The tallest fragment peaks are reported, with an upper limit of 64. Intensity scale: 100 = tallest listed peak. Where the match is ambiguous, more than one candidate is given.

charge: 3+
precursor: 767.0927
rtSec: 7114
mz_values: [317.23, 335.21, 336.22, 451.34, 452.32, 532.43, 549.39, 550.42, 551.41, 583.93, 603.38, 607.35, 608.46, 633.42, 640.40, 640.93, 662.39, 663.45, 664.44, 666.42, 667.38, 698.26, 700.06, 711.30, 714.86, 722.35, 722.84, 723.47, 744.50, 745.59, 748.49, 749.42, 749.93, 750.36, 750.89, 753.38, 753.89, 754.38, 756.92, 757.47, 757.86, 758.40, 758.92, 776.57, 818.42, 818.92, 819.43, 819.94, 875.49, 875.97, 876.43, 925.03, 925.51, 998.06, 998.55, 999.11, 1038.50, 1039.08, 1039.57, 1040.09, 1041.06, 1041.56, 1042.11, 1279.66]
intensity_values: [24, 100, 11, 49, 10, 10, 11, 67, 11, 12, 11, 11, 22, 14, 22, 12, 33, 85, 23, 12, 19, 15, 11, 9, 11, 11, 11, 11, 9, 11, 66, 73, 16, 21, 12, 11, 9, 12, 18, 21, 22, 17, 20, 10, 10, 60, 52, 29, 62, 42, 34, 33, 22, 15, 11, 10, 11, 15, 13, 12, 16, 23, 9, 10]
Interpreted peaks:
y1 451.34
y2 550.42
y3 663.45
y4 776.57
b3 633.42
b6 1038.50
b8^2 583.93
b9 1279.66
b9^2 640.40
b10^2 698.26
b12^2 818.92
b13^2 875.49
b14^2 925.03
b4-H2O 744.50
b11-H2O^2 753.38
b2 or y2-H2O 532.43
y1 13C 452.32
y2 13C 551.41
y3 13C 664.44
Candidate peptides:
  (itraq8)-NLTEEM(ox)AGLDEIIVK(itraq8) (confident)
Modified residues: an iTRAQ 8-plex tag on the N-terminus, oxidation on M6 and an iTRAQ 8-plex tag on K15; Calculated mass: 2298.2602 Da; Mass error: -1.7 ppm; Bond coverage: 9 of 14; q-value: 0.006; Stretches of unproven order: N1-T3, E4-M6, A7-G8

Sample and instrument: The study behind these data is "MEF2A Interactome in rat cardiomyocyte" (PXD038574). Source species: Rattus norvegicus. Affinity purification of Flag-tagged MEF2A from primary neonatal rat cardiomyocytes was used to define the MEF2A interactome. The sample: strain: Sprague Dawley; material: primary neonatal cardiomyocytes; treatment: anti-Flag immunoprecipitation; medium: DMEM/F12 with 10% fetal bovine serum; mixed conditions: 3 Flag-MEF2A transfected and 3 non-transfected control IPs. Digestion of the proteins employed trypsin. For these measurements the instrument was Orbitrap Fusion and fragmentation was done by CID. Fragment masses are of low resolution, good to about 0.5 m/z.